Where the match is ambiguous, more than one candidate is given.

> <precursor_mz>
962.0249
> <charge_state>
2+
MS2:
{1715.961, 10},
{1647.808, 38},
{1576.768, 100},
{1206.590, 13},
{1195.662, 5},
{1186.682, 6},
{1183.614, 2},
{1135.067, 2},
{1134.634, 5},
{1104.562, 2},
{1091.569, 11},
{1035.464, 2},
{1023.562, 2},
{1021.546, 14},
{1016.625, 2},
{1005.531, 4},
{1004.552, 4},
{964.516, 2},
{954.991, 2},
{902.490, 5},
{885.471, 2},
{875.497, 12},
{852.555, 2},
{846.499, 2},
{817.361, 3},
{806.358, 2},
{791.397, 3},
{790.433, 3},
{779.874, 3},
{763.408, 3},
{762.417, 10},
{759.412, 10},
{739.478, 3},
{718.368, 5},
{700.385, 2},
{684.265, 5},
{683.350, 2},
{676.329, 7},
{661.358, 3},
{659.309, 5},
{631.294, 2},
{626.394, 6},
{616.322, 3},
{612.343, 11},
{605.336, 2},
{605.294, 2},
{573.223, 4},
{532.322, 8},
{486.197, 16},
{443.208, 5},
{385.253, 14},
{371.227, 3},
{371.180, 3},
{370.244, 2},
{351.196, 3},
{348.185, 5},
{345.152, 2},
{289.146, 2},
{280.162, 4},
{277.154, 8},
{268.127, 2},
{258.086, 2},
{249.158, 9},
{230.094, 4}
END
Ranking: {"LGDLNYLIYVFPDRPK": 0.90}
Molecular formula: C92H139N21O24
Monoisotopic mass: 1922.0302 Da
Mass error: +2.6 ppm
Backbone bonds with an ion: 5 of 15
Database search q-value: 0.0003
Neutral mass: 1922.035 Da
Order not fixed by the main ion series: L1-Y6, Y9-V10, P12-K16
Explained peaks:
612.343 → y5+
759.412 → y6+
1021.546 → y8+
1134.634 → y9+
676.329 → b6+
902.490 → b8+
268.127 → b3-H2O+
659.309 → b6-NH3+
885.471 → b8-NH3+

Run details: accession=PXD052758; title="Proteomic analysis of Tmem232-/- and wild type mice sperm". Source species: Mus musculus. Sample details: material: sperm from caudal epididymis; time: 8 weeks old; multiplexed genotypes: Tmem232 knockout and wild type. Digestion was done with trypsin. The mass spectrometer was timsTOF Pro. The peak lists were processed by MaxQuant, which moves fragments of known charge to their 1+ m/z.